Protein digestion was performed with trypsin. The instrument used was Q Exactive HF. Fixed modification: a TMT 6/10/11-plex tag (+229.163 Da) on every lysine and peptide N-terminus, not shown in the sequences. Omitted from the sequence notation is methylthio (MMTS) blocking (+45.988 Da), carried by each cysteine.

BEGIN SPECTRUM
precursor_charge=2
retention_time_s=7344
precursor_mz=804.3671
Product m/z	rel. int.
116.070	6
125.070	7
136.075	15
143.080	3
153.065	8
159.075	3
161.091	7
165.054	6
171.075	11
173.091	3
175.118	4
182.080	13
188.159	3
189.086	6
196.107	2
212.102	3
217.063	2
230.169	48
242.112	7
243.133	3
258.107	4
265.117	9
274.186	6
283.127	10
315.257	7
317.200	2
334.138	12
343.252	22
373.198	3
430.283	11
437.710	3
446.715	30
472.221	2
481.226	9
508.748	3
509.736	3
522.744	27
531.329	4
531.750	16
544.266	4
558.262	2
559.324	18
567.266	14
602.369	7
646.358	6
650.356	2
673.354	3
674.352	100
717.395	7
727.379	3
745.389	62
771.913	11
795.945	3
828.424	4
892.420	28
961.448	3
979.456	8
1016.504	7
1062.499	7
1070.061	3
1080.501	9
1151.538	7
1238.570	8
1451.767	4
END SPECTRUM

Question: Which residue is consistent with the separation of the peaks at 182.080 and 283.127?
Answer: The peaks are 101.047 apart, matching threonine (T) with residue mass 101.048.

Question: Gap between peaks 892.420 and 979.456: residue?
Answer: It works out to 87.036, which fits serine (S) (residue mass 87.032).

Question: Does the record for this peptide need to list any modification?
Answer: Yes - oxidation on M6.

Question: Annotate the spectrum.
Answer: y(1) +Y = 182.080 | y(2) +T = 283.127 | b(1) +L = 343.252 | b(2) +S = 430.283 | b(3) +E = 559.324 | b(4) +D = 674.352 | b(5) +A = 745.389 | b(6) +M(ox) = 892.420 | b(7) +S = 979.456 | b(8) +T = 1080.501 | b(9) +A = 1151.538 | b(10) +S = 1238.570 | y(2)-H2O = 265.117 | b(5)-H2O = 727.379 | b(6)-CH4SO = 828.424 | b(7)-H2O = 961.448 | b(8)-CH4SO = 1016.504 | b(8)-H2O = 1062.499 | a(1) = 315.257 | a(3) = 531.329 | a(4) = 646.358 | a(5) = 717.395 | internal AS = 159.075 | internal ST-CO = 161.091 | internal ST-H2O = 171.075 | internal TA = 173.091 | internal ST = 189.086 | imm(Y) = 136.075 | tag ion = 230.169

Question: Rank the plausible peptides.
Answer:
#1 LSEDAM(ox)STASSTY, confident